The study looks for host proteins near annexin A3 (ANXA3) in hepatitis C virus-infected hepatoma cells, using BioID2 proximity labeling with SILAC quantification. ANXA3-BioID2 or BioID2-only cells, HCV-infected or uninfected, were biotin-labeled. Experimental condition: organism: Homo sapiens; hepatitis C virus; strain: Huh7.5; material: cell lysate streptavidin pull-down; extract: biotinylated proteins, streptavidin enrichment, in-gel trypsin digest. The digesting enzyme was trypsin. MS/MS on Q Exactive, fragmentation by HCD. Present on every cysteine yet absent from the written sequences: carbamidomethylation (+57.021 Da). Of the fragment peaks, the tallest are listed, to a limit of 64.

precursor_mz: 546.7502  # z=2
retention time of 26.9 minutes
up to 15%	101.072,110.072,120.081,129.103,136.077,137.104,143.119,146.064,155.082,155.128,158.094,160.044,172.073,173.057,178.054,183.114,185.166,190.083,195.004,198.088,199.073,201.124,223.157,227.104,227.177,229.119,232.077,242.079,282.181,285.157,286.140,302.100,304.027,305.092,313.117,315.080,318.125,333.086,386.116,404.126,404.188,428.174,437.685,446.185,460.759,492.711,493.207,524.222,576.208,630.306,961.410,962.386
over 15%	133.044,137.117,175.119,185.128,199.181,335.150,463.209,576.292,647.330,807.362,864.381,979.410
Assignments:
  175.119 y(1) +R
  335.150 y(2) +C
  463.209 y(3) +Q
  576.292 y(4) +I
  647.330 y(5) +A
  807.362 y(6) +C
  404.188 y(6)²⁺
  864.381 y(7) +G
  979.410 y(8) +N(deam)
  229.119 b(2) +IN(deam)
  286.140 b(3) +G
  158.094 y(1)-NH3
  318.125 y(2)-NH3
  446.185 y(3)-NH3
  630.306 y(5)-NH3
  962.386 y(8)-NH3
  201.124 a(2)
  173.057 int(N(deam)G)
  185.128 int(AI)
  232.077 int(CA)
  333.086 int(N(deam)GC)
  404.126 int(N(deam)GCA)
  101.072 imm(Q)
  133.044 imm(C(cam))
Candidate sequences:
1. IN(deam)GCAIQCR (almost certain, 99%)
Theoretical neutral mass: 1091.4852 Da
Mass error: +0.6 ppm
Intensity explained: 69%
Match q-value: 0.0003
Precursor neutral mass: 1091.486 Da